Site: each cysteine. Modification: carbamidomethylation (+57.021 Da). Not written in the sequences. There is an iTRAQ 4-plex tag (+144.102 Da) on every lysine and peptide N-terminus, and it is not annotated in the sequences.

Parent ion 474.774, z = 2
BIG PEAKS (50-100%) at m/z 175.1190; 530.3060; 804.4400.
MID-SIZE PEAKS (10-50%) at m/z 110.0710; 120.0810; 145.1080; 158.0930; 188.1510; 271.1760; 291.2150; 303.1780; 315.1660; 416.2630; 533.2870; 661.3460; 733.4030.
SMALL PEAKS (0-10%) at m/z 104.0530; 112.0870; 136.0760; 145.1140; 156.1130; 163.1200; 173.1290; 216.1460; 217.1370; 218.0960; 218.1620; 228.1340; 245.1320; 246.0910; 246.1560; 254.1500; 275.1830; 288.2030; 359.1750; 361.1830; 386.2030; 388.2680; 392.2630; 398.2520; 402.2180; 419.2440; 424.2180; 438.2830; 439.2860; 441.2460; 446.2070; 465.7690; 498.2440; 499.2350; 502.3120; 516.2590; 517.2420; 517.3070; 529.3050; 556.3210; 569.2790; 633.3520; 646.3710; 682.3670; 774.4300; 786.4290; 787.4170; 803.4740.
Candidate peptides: {"ASINMLR": "99%"}
Modified residues: only the fixed ones | Calculated monoisotopic mass: 947.5344 Da | Explained intensity: 62% | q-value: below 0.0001 | Measured neutral mass: 947.533 Da
Identified fragments:
immonium M 104.05
immonium R-NH3 112.09
intact tag 145.11
y1-NH3 158.09
y1 175.12
a1 188.15
b1 216.15
int ML-CO 217.14
int NM-CO 218.10
int IN 228.13
int ML 245.13
int NM 246.09
y2-NH3 271.18
a2 275.18
y2 288.20
b2 303.18
int SIN 315.17
int INM 359.18
a3 388.27
b3-H2O 398.25
y3-NH3 402.22
b3 416.26
y3 419.24
int SINM 446.21
p-H2O 2+ 465.77
a4 502.31
y4-NH3 516.26
b4 530.31
y4 533.29
a5 633.35
y5 646.37
b5 661.35
y6 733.40
b6 774.43

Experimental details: Species of origin: Mus musculus. Conditions of this sample: material: sperm; itraq mix: Cmtm4 knockout and wild type. The digestion used trypsin. These spectra were measured on Q Exactive.